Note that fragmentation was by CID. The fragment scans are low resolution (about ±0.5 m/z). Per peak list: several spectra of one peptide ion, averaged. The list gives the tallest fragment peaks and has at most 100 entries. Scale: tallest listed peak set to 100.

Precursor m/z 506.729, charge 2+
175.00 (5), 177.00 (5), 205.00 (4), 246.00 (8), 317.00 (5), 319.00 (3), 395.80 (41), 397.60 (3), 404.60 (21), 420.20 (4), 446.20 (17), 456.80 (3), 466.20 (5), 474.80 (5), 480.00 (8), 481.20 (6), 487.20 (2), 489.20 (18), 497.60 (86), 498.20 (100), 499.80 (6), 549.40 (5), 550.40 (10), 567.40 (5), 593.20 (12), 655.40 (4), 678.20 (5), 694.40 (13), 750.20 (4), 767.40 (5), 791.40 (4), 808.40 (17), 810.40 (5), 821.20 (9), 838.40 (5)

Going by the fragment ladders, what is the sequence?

At charge 2+, a precursor m/z of 506.729 gives a neutral mass of 1011.443 Da.

y-ion series, C-terminus onward, starting at 19.018 (water plus a proton):
y1 175.00: +155.98 = R
y2 246.00: +71.00 = A
y3 317.00: +71.00 = A
y4 446.20: +129.20 = E
y5 593.20: +147.00 = tentatively F, or M(+15.99)
y6 694.40: +101.20 = T
y7 808.40: +114.00 = N
Going from the last y ion to the whole peptide (MH+): 204.05 = perhaps C + T, or F + G, or G + M(+15.99) (order unknown)

b-ion ladder, read starting at the N-terminus, from a single proton (1.007):
b2 205.00: +203.99 = perhaps C + T, or F + G, or G + M(+15.99) (order unknown)
b3 319.00: +114.00 = N
b4 420.20: +101.20 = T
b5 567.40: +147.20 = tentatively F, or M(+15.99)
b7 767.40: +200.00 = perhaps A + E, or C + P, or L/I + S, or T + V (order unknown)
b8 838.40: +71.00 = A
The whole peptide (MH+ - H2O) lies 156.04 above the last b ion, matching R

Reading, N- to C-terminus: <gap 203.99>NT<gap 147.20>EAAR (unresolved stretches are given as masses).

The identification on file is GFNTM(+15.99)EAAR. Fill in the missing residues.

203.99 = GF (calculated 204.090)
147.20 = M(+15.99) (calculated 147.035)
Its calculated mass is 1011.444 Da, and the precursor gives 1011.443.

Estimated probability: 0.99
Interpreted peaks: 175.00 -> y1, 177.00 -> a2, 205.00 -> b2, 246.00 -> y2, 317.00 -> y3, 319.00 -> b3, 395.80 -> y7-H2O 2+, 404.60 -> y7 2+, 420.20 -> b4, 446.20 -> y4, 498.20 -> p-H2O 2+, 549.40 -> b5-H2O, 567.40 -> b5, 593.20 -> y5, 678.20 -> b6-H2O, 694.40 -> y6, 750.20 -> b7-NH3, 767.40 -> b7, 791.40 -> y7-NH3, 808.40 -> y7, 810.40 -> a8, 821.20 -> b8-NH3, 838.40 -> b8